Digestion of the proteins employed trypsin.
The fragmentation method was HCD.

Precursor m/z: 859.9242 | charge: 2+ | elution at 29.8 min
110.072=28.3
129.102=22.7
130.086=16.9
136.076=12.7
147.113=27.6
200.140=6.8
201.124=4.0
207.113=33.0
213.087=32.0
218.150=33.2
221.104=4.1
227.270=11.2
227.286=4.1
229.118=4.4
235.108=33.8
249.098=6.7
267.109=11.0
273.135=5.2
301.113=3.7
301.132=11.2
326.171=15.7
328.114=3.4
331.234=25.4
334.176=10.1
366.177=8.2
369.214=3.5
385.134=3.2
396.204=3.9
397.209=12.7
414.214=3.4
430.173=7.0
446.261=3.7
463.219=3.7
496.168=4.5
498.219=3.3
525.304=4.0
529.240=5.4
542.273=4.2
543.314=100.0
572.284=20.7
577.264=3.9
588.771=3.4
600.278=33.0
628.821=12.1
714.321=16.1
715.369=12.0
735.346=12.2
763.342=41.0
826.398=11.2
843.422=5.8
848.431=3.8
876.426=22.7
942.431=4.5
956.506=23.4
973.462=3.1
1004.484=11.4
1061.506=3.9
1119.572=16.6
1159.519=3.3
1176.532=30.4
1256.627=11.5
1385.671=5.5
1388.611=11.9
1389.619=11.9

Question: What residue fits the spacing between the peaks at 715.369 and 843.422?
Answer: It works out to 128.053, which fits glutamine (Q) (residue mass 128.059).

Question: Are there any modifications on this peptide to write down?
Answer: None.

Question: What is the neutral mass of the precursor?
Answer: Take the m/z, subtract 1.00728, multiply what remains by 2, and you get 1717.834 Da.

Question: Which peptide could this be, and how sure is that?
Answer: AYVEHYIQGDPDLAK - 99%

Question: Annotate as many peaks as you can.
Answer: imm(H) 110.072; y1-H2O 129.102; y1-NH3 130.086; imm(Y) 136.076; y1 147.113; y2-H2O 200.140; y2-NH3 201.124; a2 207.113; int. DP 213.087; y2 218.150; int. VE 229.118; b2 235.108; int. EH-H2O 249.098; int. EH 267.109; int. HY-CO 273.135; int. QGD 301.113; int. HY 301.132; int. PDL 326.171; int. DPD 328.114; y3 331.234; b3 334.176; int. VEH 366.177; int. GDPD 385.134; int. PDLA 397.209; int. HYI 414.214; int. EHY 430.173; y4 446.261; b4 463.219; y5-H2O 525.304; int. YVEH 529.240; int. HYIQ 542.273; y5 543.314; a5 572.284; b10^2+ 588.771; b5 600.278; y11^2+ 628.821; y7 715.369; a6 735.346; b6 763.342; y8-NH3 826.398; y8 843.422; a7 848.431; b7 876.426; y9 956.506; b8 1004.484; b9 1061.506; y10 1119.572; b10 1176.532; y11 1256.627; y12 1385.671; b12 1388.611; b12 iso1 1389.619

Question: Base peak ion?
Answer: It is y5 at m/z 543.314: the last 5 residues (PDLAK), charge 1+.

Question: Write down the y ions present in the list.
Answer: y1, y2, y3, y4, y5, y7, y8, y9, y10, y11 and y12.